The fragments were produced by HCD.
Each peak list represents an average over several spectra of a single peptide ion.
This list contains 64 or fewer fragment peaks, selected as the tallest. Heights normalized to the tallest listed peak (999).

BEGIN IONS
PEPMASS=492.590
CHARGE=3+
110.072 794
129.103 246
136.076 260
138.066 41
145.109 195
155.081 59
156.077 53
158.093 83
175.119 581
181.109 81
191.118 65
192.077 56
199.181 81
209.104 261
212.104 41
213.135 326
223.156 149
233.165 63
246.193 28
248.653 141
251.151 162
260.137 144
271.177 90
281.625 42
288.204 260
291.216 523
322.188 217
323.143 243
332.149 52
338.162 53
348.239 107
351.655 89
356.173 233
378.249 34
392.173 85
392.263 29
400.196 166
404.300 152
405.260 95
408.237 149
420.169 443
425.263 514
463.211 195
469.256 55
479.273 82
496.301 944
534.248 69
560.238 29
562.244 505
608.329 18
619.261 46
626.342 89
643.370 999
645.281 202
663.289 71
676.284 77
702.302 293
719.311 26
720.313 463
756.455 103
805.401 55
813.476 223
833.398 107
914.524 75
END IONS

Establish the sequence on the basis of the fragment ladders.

The precursor at m/z 492.590, charge 3+, has a neutral mass of 1474.748 Da.

In the y series, reading runs from the C-terminus and begins at water plus a proton (19.018):
y1 175.119: +156.101 = R
y2 288.204: +113.085 = L/I
y3 425.263: +137.059 = H
y4 496.301: +71.038 = A
y5 643.370: +147.069 = F
y6 756.455: +113.085 = L/I
y7 813.476: +57.021 = G
y8 914.524: +101.048 = T
Step from the final y ion to the whole peptide (MH+): 561.23 = an unread stretch

b ions in order from the N-terminus, measured from a proton (1.007):
b1 260.137: +259.130 = D with the terminal +144.10
b ion 420.169: +160.032 = possibly C + G
b ion 562.244: +142.075 = a gap consistent with A + A
b ion 663.289: +101.045 = T
b ion 720.313: +57.024 = G
b ion 833.398: +113.085 = L/I

Partial sequence: (itraq4)-D(160.032 Da)(142.075 Da)TGLFAHLR. I and L are not distinguished.

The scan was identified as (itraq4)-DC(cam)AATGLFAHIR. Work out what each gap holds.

- C(cam): calculated 160.031, observed 160.032
- AA: calculated 142.074, observed 142.075
Calculated mass 1474.747 Da; observed 1474.748 Da.

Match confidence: 99%
Ions assigned: immonium H at 110.072 | whole tag at 145.109 | y1-NH3 at 158.093 | y1 at 175.119 | int(AH-CO) at 181.109 | int(AH) at 209.104 | y3++ at 213.135 | int(HI-CO) at 223.156 | y4++ at 248.653 | int(HI) at 251.151 | b1 at 260.137 | y2-NH3 at 271.177 | y2 at 288.204 | y5++ at 322.188 | int(FAH) at 356.173 | a2 at 392.173 | y3-NH3 at 408.237 | b2 at 420.169 | y3 at 425.263 | a3 at 463.211 | int(LFAH) at 469.256 | y4-NH3 at 479.273 | y4 at 496.301 | a4 at 534.248 | b4 at 562.244 | y5-NH3 at 626.342 | y5 at 643.370 | b5-H2O at 645.281 | b5 at 663.289 | b6-H2O at 702.302 | b6 at 720.313 | y6 at 756.455 | a7 at 805.401 | y7 at 813.476 | b7 at 833.398 | y8 at 914.524